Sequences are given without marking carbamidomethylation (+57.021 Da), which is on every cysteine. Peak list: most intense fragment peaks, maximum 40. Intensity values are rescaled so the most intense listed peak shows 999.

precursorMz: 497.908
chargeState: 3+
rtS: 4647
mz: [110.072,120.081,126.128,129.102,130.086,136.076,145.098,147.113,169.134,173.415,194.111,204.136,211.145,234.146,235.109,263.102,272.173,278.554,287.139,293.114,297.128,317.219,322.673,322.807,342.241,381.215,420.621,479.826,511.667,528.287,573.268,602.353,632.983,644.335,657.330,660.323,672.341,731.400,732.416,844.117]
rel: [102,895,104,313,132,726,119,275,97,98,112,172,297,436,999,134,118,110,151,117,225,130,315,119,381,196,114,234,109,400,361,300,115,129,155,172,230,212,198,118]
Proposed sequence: ATERDVYEFFSK (confident)
Molecular formula: C68H98N16O22
Matched intensity: 58%
Bond coverage: 8 of 11
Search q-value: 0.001
Observed mass: 1490.702 Da
Residues the ladder does not order: A1-T2, E3-D5
Assignments: 235.109 [internal FS], 120.081 [imm. F], 136.076 [imm. Y], 234.146 [y2], 528.287 [y4], 573.268 [b5], 129.102 [y1-H2O], 147.113 [y1], 672.341 [b6], 381.215 [y3], 660.323 [y10^2], 657.330 [y5], 287.139 [b5^2], 130.086 [y1-NH3], 145.098 [a2], 293.114 [internal YE]

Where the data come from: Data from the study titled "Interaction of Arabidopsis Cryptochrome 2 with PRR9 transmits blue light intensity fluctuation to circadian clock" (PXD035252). The sample originates from Arabidopsis thaliana. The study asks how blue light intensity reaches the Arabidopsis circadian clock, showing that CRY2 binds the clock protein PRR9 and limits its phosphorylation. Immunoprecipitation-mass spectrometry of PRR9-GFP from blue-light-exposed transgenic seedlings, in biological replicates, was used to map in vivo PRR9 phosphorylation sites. Sample details: genotype: PRR9:PRR9-GFP transgenic; material: seedlings; treatment: blue light 40 µmol m-2 s-1; time: 5 h blue light from ZT0 (ZT5); medium: MS medium with 3% sucrose; extract: GFP-Trap immunoprecipitation of PRR9-GFP, on-bead trypsin digest. Digest: trypsin. The instrument in this experiment was Orbitrap Fusion Lumos; ions were fragmented by HCD.